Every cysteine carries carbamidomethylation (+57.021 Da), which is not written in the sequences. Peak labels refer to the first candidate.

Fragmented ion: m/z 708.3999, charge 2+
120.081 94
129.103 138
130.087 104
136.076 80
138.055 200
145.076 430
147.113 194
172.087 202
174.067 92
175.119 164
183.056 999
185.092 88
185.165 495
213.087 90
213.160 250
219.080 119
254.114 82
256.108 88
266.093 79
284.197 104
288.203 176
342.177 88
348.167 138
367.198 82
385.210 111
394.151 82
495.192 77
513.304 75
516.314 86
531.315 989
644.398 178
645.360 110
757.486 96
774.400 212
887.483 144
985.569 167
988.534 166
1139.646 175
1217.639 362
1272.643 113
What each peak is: 147.113 y1 +K; 531.315 y5; 644.398 y6 +L; 757.486 y7 +L; 985.569 y9 +NN; 213.160 b2 +LV; 284.197 b3 +A; 129.103 y1-H2O; 130.087 y1-NH3; 513.304 y5-H2O; 1139.646 y11-CH4SO; 185.165 a2; 342.177 int(NNL); 385.210 int(LPSS)
Best match: LVAM[Oxidation]NNLLPSSIK (confidence 50%); alternatively LVAM[Oxidation]NNILPSSIK (confidence 50%)
These differ only by I and L, which have the same mass.

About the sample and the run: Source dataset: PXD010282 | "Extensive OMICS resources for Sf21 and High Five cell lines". The study covers Spodoptera frugiperda and Trichoplusia ni. The sample: strain: Sf21; material: cells; extract: tryptic peptides, high pH reversed-phase prefractionated; method: MaxQuant Andromeda peak list, HCD FTMS. Digested with trypsin. Note that fragments of known charge are reported as if singly charged.